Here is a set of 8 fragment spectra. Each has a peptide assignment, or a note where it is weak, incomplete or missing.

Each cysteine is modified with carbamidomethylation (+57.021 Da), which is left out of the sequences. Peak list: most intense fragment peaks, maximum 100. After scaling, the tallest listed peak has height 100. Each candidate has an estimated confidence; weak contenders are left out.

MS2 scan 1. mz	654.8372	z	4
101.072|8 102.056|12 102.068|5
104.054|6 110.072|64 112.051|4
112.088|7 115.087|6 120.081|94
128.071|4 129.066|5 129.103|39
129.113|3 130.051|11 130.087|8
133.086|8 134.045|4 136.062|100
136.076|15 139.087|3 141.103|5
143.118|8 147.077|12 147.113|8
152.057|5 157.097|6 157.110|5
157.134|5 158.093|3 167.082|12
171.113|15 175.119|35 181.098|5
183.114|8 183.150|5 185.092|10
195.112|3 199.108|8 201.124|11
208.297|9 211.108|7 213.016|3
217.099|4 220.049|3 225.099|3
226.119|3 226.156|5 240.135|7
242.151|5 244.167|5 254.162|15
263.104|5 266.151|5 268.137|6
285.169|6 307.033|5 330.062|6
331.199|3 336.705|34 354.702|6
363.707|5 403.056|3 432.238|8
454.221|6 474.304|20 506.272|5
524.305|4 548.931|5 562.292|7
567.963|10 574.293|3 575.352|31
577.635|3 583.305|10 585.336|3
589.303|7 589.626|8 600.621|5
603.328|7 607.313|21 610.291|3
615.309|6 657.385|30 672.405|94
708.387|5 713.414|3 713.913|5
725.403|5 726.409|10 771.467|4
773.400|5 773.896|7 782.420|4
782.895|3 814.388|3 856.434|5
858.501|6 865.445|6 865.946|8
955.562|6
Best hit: QRFPKS(ph)PTSALHSGSPSVPTSVLR
Probability: 90%
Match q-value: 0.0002
Protein match: MRC1 (mrc1, Q1K719)
Order taken from the database: Q1-R2, P4-K5, S6-S15, S21-L23
Peak assignments: [(672.405, "y6"), (120.081, "Imm-F"), (110.072, "Imm-H"), (175.119, "y1"), (336.705, "y6²⁺"), (575.352, "y5"), (657.385, "b5"), (474.304, "y4"), (171.113, "int PT-CO"), (167.082, "int SP-H2O"), (185.092, "int SP"), (726.409, "b6-H3PO4"), (199.108, "int PT"), (101.072, "a1"), (432.238, "b3"), (112.088, "Imm-R-NH3"), (858.501, "y8"), (157.097, "int SP-CO"), (955.562, "y9"), (268.137, "b2-NH3"), (285.169, "b2"), (226.156, "int PK"), (181.098, "int PT-H2O"), (363.707, "b6-H3PO4²⁺"), (506.272, "b9-H3PO4²⁺"), (157.110, "y1-H2O"), (771.467, "y7"), (782.420, "b15-H3PO4²⁺"), (129.113, "Imm-R"), (225.099, "int HS"), (158.093, "y1-NH3")]

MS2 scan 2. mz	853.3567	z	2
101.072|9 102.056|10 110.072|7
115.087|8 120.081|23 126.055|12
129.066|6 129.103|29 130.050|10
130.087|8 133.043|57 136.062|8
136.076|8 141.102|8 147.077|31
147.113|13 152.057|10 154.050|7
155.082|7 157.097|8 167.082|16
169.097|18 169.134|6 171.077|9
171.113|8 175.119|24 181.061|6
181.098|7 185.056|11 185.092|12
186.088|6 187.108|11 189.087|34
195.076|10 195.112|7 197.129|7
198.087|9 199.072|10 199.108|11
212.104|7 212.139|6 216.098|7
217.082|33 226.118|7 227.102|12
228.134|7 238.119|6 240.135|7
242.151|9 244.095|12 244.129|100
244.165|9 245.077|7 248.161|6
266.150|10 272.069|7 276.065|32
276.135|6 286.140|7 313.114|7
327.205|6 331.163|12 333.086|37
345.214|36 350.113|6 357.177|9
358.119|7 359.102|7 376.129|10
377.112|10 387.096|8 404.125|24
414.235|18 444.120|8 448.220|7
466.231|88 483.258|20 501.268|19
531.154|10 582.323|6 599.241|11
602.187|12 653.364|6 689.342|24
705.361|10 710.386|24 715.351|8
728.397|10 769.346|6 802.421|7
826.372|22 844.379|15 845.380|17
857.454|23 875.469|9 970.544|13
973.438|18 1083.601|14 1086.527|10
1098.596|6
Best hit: SECDGALFGAVSS(ph)PTK
Probability: 95%
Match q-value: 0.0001
Protein match: homoisocitrate dehydrogenase (lys-7, Q7SH15)
Order taken from the database: S1-E2, D4-A6, A10-V11, S12-S13
Peak assignments: [(133.043, "Imm-C(cam)"), (333.086, "int CDG"), (345.214, "y3"), (189.087, "a2"), (217.082, "b2"), (129.103, "y1-H2O"), (404.125, "int CDGA"), (120.081, "Imm-F"), (826.372, "y8"), (501.268, "y5-H3PO4"), (414.235, "y4-H3PO4"), (973.438, "y9"), (147.113, "y1"), (244.095, "int DGA"), (602.187, "b6-H2O"), (599.241, "y5"), (728.397, "y8-H3PO4"), (102.056, "Imm-E"), (1086.527, "y10"), (199.072, "b2-H2O"), (531.154, "b5-H2O"), (377.112, "b3"), (357.177, "int DGAL"), (242.151, "int GAL"), (875.469, "y9-H3PO4"), (130.087, "y1-NH3"), (228.134, "int GAV"), (359.102, "b3-H2O"), (327.205, "y3-H2O"), (769.346, "y7"), (276.135, "int FGA"), (248.161, "y2")]

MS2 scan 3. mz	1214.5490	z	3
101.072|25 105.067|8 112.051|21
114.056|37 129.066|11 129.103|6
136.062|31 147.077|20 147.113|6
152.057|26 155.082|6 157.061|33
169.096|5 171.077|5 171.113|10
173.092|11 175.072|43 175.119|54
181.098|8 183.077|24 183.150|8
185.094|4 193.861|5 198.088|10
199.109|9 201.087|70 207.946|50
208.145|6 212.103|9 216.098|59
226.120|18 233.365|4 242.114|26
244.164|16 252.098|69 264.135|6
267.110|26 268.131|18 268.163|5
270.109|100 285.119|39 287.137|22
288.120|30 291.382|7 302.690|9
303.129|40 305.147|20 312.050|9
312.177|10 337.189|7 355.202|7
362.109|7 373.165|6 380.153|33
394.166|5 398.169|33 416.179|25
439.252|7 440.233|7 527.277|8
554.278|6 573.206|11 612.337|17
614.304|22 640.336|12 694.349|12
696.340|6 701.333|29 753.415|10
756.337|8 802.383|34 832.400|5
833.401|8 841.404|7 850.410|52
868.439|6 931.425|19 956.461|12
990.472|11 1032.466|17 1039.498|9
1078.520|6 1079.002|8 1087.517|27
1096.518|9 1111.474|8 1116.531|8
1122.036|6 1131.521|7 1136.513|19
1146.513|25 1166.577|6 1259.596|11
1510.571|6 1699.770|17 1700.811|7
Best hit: (ac)-ASSQPTSSGPILDSPPS(ph)PNPQSQLNTETSSSQHR
Probability: 85%
Lower-ranked matches: (ac)-ASSQPTSSGPILDSPPSPNPQS(ph)QLNTETSSSQHR, 10%
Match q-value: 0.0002
Protein match: Sterol 3-beta-glucosyltransferase (apg-12, Q7S1I0)
Order taken from the database: P5-S14, P15-N19, P20-Q23
Peak assignments (first sequence): [(270.109, "b3-H2O"), (201.087, "b2"), (216.098, "int SQ"), (175.119, "y1"), (850.410, "y15²⁺"), (175.072, "int SS"), (303.129, "int SSQ"), (285.119, "int SSQ-H2O"), (114.056, "b1"), (802.383, "y7"), (157.061, "int SS-H2O"), (398.169, "b4-H2O"), (288.120, "b3"), (701.333, "y6"), (1087.517, "y20-H3PO4²⁺"), (242.114, "int SGP"), (101.072, "Imm-Q"), (416.179, "b4"), (1146.513, "y10"), (183.077, "b2-H2O"), (614.304, "y5"), (147.077, "int SS-CO"), (1136.513, "y20²⁺"), (931.425, "y8"), (226.120, "int QP"), (1699.770, "y15"), (1032.466, "y9"), (1259.596, "y11"), (173.092, "a2"), (573.206, "int PPS(ph)PN"), (990.472, "y18-H3PO4²⁺"), (312.177, "y2"), (198.088, "int SQ-H2O"), (171.113, "int PT-CO"), (212.103, "int PN"), (199.109, "int PT"), (527.277, "y4"), (181.098, "int PT-H2O"), (841.404, "y15-H2O²⁺"), (440.233, "y3"), (362.109, "int PPS(ph)"), (439.252, "int PILD"), (155.082, "int GP"), (264.135, "y4²⁺"), (185.094, "int SP")]

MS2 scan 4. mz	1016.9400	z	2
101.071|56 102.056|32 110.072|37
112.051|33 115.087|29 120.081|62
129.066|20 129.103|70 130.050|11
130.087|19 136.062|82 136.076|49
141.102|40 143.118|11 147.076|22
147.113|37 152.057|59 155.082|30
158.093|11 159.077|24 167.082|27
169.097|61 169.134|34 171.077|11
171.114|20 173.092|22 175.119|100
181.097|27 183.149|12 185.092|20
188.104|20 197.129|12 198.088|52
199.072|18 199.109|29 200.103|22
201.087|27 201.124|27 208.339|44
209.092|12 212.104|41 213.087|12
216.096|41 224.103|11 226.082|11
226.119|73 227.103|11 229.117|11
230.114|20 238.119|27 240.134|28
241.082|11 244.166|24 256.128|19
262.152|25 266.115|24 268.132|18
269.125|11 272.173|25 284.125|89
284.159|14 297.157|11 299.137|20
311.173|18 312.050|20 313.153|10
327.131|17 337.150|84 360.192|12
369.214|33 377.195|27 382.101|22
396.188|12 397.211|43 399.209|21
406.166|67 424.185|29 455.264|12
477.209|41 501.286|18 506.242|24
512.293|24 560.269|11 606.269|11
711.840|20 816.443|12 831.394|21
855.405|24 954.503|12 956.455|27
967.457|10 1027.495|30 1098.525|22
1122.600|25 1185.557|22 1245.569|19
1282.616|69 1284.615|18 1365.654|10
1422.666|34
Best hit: EPQSAGT(ph)PSAATSYVEAMR
Probability: 98%
Protein match: C2H2-type domain-containing protein (NCU02994, Q1K941)
Order taken from the database: E1-P2, Q3-T7, S13-V15, A17-M18
Peak assignments: [(175.119, "y1"), (337.150, "b3-H2O"), (1282.616, "y12"), (101.071, "Imm-Q"), (136.076, "Imm-Y"), (212.104, "int SAA-H2O"), (1422.666, "y14-H3PO4"), (102.056, "a1"), (1027.495, "y9"), (199.109, "a2"), (424.185, "b4-H2O"), (377.195, "y3"), (956.455, "y8"), (238.119, "int PSA-H2O"), (855.405, "y7"), (506.242, "y4"), (1185.557, "y11"), (1098.525, "y10"), (711.840, "y14-H3PO4²⁺"), (230.114, "int SAA"), (256.128, "int PSA"), (209.092, "b2-H2O"), (158.093, "y1-NH3"), (227.103, "b2"), (313.153, "int PQS"), (1365.654, "y13-H3PO4")]

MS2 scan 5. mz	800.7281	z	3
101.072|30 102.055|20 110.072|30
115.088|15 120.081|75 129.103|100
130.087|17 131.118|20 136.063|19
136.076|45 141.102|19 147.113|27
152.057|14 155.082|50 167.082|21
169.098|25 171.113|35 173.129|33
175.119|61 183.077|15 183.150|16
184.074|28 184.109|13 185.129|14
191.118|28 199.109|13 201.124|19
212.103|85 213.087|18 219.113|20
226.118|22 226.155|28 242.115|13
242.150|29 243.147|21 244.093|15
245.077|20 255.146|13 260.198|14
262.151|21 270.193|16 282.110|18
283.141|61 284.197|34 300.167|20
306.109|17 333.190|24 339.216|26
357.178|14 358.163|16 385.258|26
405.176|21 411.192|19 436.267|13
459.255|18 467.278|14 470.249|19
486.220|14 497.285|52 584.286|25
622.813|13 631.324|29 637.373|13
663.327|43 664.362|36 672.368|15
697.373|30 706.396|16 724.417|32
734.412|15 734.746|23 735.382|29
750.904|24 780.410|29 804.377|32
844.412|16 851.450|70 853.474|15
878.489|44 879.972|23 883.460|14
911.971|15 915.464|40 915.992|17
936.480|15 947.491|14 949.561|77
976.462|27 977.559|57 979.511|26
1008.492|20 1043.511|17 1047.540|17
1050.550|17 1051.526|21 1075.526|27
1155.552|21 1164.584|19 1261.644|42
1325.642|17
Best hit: RLS(ph)QVASPGVPNAQAM(ox)LNHASR
Probability: 90%
Lower-ranked matches: RLSQVAS(ph)PGVPNAQAM(ox)LNHASR, 5%
Protein match: Transcriptional activator HAP2 (NCU03033, Q7SGY4)
Order taken from the database: R1-L2, S3-G9, P11-A13
Peak assignments (first sequence): [(851.450, "y8-CH4SO"), (283.141, "int PNA"), (175.119, "y1"), (977.559, "b10-H3PO4"), (878.489, "b9-H3PO4"), (663.327, "y12²⁺"), (1261.644, "y12-CH4SO"), (915.464, "y8"), (724.417, "b7-H3PO4"), (804.377, "b7-H2O"), (101.072, "Imm-Q"), (110.072, "Imm-H"), (697.373, "y6"), (780.410, "y7-CH4SO"), (631.324, "y12-CH4SO²⁺"), (976.462, "b9"), (1075.526, "b10"), (339.216, "b3-H3PO4"), (979.511, "y9-CH4SO"), (584.286, "y5"), (333.190, "y3"), (262.151, "y2"), (1155.552, "b11-NH3"), (470.249, "y4"), (1164.584, "y11-CH4SO"), (1047.540, "a10"), (1325.642, "y12"), (1050.550, "y10-CH4SO"), (1043.511, "y9"), (844.412, "y7"), (270.193, "b2"), (467.278, "b4-H3PO4"), (637.373, "b6-H3PO4"), (242.115, "int SPG")]

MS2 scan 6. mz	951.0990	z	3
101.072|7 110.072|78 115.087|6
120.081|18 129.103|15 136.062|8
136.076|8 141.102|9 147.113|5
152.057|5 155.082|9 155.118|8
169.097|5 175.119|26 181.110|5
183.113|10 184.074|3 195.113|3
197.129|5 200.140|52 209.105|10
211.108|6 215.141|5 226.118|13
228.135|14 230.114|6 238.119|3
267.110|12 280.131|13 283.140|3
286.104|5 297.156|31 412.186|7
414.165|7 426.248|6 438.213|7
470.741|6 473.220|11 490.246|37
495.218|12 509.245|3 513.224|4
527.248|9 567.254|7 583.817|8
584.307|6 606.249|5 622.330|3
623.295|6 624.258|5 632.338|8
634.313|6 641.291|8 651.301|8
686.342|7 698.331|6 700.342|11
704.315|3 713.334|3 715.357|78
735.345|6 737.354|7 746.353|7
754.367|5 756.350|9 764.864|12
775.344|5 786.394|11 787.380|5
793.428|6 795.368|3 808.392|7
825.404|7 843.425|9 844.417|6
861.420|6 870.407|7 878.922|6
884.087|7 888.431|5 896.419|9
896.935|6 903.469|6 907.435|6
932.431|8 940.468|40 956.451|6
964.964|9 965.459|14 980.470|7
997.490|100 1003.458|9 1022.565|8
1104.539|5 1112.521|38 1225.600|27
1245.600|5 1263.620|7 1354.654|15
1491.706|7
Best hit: NIS(ph)DTQLAHAASAHELDGPGAPQPSMR
Probability: 80%
Lower-ranked matches: NISDT(ph)QLAHAASAHELDGPGAPQPSMR, 15%
Protein match: PH domain-containing protein (NCU02750, Q7SGA0)
Peak assignments (first sequence): [(997.490, "y10"), (715.357, "y6"), (110.072, "Imm-H"), (200.140, "a2"), (940.468, "y9"), (1112.521, "y11"), (490.246, "y4"), (297.156, "b3-H3PO4"), (1225.600, "y12"), (175.119, "y1"), (1354.654, "y13"), (228.135, "b2"), (965.459, "y19²⁺ isotope"), (226.118, "int PQ"), (764.864, "b15-H3PO4²⁺"), (495.218, "int HELD"), (267.110, "int HE"), (473.220, "y4-NH3"), (700.342, "b14-H3PO4²⁺"), (786.394, "y7"), (209.105, "int AH"), (843.425, "y8"), (896.419, "y18²⁺"), (141.102, "int AP-CO"), (964.964, "y19²⁺"), (155.082, "int GP"), (641.291, "b6-H3PO4"), (101.072, "Imm-Q"), (412.186, "b4-H3PO4"), (825.404, "y16²⁺"), (746.353, "y14²⁺"), (1491.706, "y14"), (737.354, "y14-H2O²⁺"), (870.407, "b16²⁺"), (980.470, "y10-NH3"), (698.331, "y6-NH3"), (211.108, "b2-NH3"), (907.435, "b18-H3PO4²⁺"), (470.741, "y9²⁺"), (878.922, "b17-H3PO4²⁺"), (230.114, "int TQ"), (956.451, "y19-NH3²⁺"), (1104.539, "b11-H3PO4"), (754.367, "b7-H3PO4"), (181.110, "int AH-CO"), (169.097, "int AP"), (513.224, "b5-H3PO4"), (283.140, "int GPGA")]

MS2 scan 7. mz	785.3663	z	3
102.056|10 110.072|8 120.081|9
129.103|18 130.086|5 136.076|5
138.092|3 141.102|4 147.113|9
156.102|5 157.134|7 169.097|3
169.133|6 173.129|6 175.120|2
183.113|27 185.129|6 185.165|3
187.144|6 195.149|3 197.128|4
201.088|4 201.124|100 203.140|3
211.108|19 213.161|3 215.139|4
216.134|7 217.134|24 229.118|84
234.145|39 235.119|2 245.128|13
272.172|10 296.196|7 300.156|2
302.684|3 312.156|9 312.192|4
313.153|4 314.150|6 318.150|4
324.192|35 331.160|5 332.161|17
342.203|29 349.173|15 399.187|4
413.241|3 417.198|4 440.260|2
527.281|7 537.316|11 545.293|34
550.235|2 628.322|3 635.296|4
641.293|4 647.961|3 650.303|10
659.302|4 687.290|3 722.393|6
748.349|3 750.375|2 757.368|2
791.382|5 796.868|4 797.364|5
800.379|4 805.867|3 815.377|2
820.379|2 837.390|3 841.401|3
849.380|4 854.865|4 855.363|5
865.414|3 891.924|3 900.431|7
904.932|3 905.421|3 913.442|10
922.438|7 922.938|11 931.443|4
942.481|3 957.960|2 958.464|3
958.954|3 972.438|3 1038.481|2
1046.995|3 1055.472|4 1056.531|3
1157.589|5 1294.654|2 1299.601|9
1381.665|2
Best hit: EVLAPFSMSHTNGRTT(ph)PVDSK
Probability: 80%
Lower-ranked matches: EVLAPFSMSHTNGRT(ph)TPVDSK, 15%
Protein match: Phosphatidylethanolamine N-methyltransferase (chol-1, Q7SAJ6)
Peak assignments (first sequence): [(201.124, "a2"), (229.118, "b2"), (234.145, "y2"), (324.192, "b3-H2O"), (545.293, "y5"), (342.203, "b3"), (217.134, "int PF-CO"), (211.108, "b2-H2O"), (129.103, "y1-H2O"), (332.161, "int PFS"), (349.173, "y3"), (245.128, "int PF"), (922.938, "y17-H3PO4²⁺ isotope"), (102.056, "a1"), (120.081, "Imm-F"), (312.156, "int PVD"), (147.113, "y1"), (110.072, "Imm-H"), (527.281, "y5-H2O"), (922.438, "y17-H3PO4²⁺"), (216.134, "y2-H2O"), (157.134, "int LA-CO"), (314.150, "int PFS-H2O"), (169.133, "int PV-CO"), (185.129, "int LA"), (331.160, "y3-H2O"), (130.086, "y1-NH3"), (1157.589, "y11-H3PO4"), (849.380, "y15²⁺"), (800.379, "y15-H3PO4²⁺"), (197.128, "int PV"), (399.187, "int PVDS"), (141.102, "int AP-CO"), (169.097, "int AP"), (628.322, "y6-H3PO4"), (213.161, "int VL"), (687.290, "int PFSMSH"), (185.165, "int VL-CO"), (413.241, "b4"), (958.464, "y18-H3PO4²⁺ isotope"), (904.932, "b17-H3PO4²⁺"), (1056.531, "y10-H3PO4"), (805.867, "y14²⁺"), (1294.654, "y12-H3PO4"), (957.960, "y18-H3PO4²⁺"), (550.235, "int PFSMS")]

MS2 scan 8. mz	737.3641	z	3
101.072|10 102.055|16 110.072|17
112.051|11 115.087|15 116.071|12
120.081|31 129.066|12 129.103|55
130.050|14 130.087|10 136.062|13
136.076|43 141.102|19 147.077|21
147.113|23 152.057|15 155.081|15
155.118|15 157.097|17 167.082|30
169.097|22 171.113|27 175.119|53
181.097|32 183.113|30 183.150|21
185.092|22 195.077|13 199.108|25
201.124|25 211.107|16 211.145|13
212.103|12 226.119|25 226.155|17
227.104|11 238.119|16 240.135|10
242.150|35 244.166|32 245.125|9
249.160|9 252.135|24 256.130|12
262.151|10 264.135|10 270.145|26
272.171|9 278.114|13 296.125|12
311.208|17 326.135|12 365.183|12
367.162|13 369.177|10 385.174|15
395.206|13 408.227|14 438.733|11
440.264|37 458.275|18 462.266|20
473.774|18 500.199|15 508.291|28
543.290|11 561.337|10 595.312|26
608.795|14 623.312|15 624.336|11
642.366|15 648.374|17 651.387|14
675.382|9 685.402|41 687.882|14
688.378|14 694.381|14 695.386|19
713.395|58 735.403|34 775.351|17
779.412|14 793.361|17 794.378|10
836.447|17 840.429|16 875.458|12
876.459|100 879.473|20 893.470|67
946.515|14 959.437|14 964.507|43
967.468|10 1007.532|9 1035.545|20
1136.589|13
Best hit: RTSLPSAPS(ph)PTAAGTSSVSLSR
Probability: 80%
Lower-ranked matches: RTS(ph)LPSAPSPTAAGTSSVSLSR, 10%
Protein match: Universal stress protein family domain-containing protein (NCU00004, Q7RYA1)
Peak assignments (first sequence): [(893.470, "y9"), (713.395, "b7"), (175.119, "y1"), (964.507, "y10"), (685.402, "a7"), (440.264, "b4-H2O"), (735.403, "y7"), (270.145, "int PTA"), (252.135, "int PTA-H2O"), (879.473, "b9-H3PO4"), (1035.545, "y11"), (462.266, "y4"), (695.386, "b7-H2O"), (458.275, "b4"), (648.374, "y6"), (836.447, "y8"), (238.119, "int PSA-H2O"), (959.437, "b9-H2O"), (1136.589, "y12"), (875.458, "y9-H2O"), (256.130, "int PSA"), (561.337, "y5"), (262.151, "y2"), (245.125, "y2-NH3")]

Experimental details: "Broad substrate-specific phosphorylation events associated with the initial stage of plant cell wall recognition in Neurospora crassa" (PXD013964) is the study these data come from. Material from Neurospora crassa was analysed. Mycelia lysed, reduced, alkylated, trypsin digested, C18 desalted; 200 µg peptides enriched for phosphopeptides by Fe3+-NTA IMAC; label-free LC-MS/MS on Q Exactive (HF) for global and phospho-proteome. Proteins were digested with trypsin.